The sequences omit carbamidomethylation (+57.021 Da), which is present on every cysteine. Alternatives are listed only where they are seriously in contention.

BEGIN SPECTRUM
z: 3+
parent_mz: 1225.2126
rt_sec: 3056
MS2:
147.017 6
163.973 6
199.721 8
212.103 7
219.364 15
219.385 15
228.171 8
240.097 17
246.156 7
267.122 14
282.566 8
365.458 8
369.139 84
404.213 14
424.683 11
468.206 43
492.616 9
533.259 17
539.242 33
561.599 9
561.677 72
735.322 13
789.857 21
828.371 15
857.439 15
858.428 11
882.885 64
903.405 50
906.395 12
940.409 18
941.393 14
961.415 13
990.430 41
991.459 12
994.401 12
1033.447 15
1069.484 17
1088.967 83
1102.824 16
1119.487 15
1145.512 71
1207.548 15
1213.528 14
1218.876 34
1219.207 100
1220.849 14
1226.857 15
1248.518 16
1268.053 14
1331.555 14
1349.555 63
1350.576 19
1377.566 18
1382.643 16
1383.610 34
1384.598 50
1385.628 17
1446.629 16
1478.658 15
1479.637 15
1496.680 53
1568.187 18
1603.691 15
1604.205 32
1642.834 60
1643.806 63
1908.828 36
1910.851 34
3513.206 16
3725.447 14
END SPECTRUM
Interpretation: [Acetyl]-QAEVANQETKEDLPAENGETKTEESPASDEAGEK
Probability: 90%
Modifications: acetylation on the N-terminus; Error: -6.5 ppm; Bonds covered: 11 of 33; Observed mass: 3672.616 Da; Residues whose order the peaks leave open: Q1-D12, L13-N17, G18-E19, T20-K21, P26-A27, S28-D29, A31-K34
Ion assignments:
ion	m/z
y4	404.213
y5	533.259
y7	735.322
y15²⁺	789.857
y17²⁺	882.885
y9	903.405
y10	990.430
y11	1119.487
prec-H2O³⁺	1219.207
y12	1248.518
y13-H2O	1331.555
y13	1349.555
b12	1385.628

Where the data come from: Sample species: Homo sapiens. The digestion used trypsin. Note that fragmentation was by HCD.